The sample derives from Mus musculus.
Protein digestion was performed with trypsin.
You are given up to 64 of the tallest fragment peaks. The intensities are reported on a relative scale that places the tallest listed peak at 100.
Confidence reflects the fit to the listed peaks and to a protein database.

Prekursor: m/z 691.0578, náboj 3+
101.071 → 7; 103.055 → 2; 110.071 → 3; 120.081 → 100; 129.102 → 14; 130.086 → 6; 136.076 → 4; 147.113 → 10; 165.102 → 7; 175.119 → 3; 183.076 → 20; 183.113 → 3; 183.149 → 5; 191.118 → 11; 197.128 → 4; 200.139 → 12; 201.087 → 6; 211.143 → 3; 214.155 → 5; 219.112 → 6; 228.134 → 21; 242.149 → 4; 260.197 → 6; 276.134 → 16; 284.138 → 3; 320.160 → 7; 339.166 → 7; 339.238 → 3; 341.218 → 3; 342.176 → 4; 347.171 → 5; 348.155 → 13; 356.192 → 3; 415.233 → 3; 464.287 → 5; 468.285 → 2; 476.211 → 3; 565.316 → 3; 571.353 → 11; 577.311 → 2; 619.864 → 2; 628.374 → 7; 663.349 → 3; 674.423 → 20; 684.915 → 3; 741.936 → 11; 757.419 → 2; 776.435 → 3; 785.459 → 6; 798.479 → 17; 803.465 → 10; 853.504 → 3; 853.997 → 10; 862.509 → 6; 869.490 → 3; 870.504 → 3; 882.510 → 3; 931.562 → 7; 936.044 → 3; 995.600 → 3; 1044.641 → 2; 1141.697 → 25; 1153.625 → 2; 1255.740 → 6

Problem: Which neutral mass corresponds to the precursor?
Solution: 2070.152 Da, from (m/z − 1.00728) × 3.

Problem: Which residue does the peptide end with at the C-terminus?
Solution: K, lysine.

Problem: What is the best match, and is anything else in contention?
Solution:
1. [Acetyl]-SAFQINLNPLKEPLGFIK (confident)

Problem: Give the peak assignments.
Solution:
120.081 → immonium F
1141.697 → y10
228.134 → internal-IN
183.076 → b2-H2O
674.423 → y6
798.479 → y14++
276.134 → internal-FQ
129.102 → y1-H2O
348.155 → b3
200.139 → internal-IN-CO
741.936 → y13++
191.118 → internal-AF-CO
571.353 → y10++
853.997 → y15-NH3++
147.113 → y1
803.465 → y7
931.562 → y8
320.160 → a3
101.071 → immonium Q
628.374 → y11++
1255.740 → y11
260.197 → y2
862.509 → y15++
785.459 → y7-H2O
219.112 → internal-AF
201.087 → b2
130.086 → y1-NH3
214.155 → internal-QI-CO
183.149 → internal-PL-CO
347.171 → internal-AFQ
464.287 → y4
342.176 → internal-NLN
242.149 → internal-QI
339.238 → internal-PLK
356.192 → internal-QIN
211.143 → internal-PL
341.218 → internal-INL
684.915 → y12++
476.211 → b4
936.044 → y16++
853.504 → y15-H2O++
415.233 → internal-PLGF
1044.641 → y9
619.864 → y11-NH3++

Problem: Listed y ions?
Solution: y1, y2, y4, y6, y7, y8, y9, y10, y11, y12, y13, y14, y15 and y16.